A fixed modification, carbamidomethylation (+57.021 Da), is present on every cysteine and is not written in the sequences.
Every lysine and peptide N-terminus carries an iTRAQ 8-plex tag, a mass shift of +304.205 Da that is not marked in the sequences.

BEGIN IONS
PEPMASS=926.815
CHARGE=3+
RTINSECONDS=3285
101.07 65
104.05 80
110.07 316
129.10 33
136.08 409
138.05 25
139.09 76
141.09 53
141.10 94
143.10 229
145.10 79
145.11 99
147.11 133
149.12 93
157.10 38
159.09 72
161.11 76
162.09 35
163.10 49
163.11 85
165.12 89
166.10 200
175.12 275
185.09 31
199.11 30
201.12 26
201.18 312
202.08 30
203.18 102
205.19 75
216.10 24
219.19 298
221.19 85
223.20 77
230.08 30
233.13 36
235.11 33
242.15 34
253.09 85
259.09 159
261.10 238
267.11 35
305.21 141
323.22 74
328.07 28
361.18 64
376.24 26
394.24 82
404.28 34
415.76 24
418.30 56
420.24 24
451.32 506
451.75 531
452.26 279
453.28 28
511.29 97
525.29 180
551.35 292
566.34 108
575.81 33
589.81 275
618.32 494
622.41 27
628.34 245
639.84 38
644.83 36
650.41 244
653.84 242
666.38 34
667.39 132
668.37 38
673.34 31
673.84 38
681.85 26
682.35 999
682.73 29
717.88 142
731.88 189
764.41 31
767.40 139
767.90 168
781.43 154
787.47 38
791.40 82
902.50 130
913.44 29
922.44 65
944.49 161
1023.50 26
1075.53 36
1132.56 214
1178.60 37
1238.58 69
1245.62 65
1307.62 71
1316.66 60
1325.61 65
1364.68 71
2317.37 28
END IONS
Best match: FVVHDFEGAGVALGMYNTDK, probability 99%
PTMs: only the fixed ones
Formula: C112[13C]14H192N30[15N]2O36S
Explained intensity: 56%
Bonds covered: 18 of 19
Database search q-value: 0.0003
From protein: Isocitrate dehydrogenase 1 (idh1, A0A140ZY62)
Taxon: Ctenopharyngodon idella
Neutral mass: 2777.423 Da
Order taken from the database: F1-V2
Fragment ions:
ion	m/z
y1	451.32
y2	566.34
y3	667.39
y4	781.43
y5	944.49
y6	1075.53
y7	1132.56
y9	1316.66
b2	551.35
b3	650.41
b4	787.47
b4^2	394.24
b5	902.50
b5^2	451.75
b6^2	525.29
b7	1178.60
b7^2	589.81
b8^2	618.32
b9^2	653.84
b10^2	682.35
b11^2	731.88
b12^2	767.40
y4-17	764.41
b9-18^2	644.83
b10-18^2	673.34
a3	622.41
int GV-28	129.10
int GV	157.10
int NT	216.10
int ALG	242.15
int HD	253.09
immonium M	104.05
immonium H	110.07
immonium Y	136.08
whole tag	305.21
b10-18^2 isotope	673.84
b12^2 isotope	767.90

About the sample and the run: Proteolysis was carried out with trypsin. The experiment used Q Exactive as its mass spectrometer.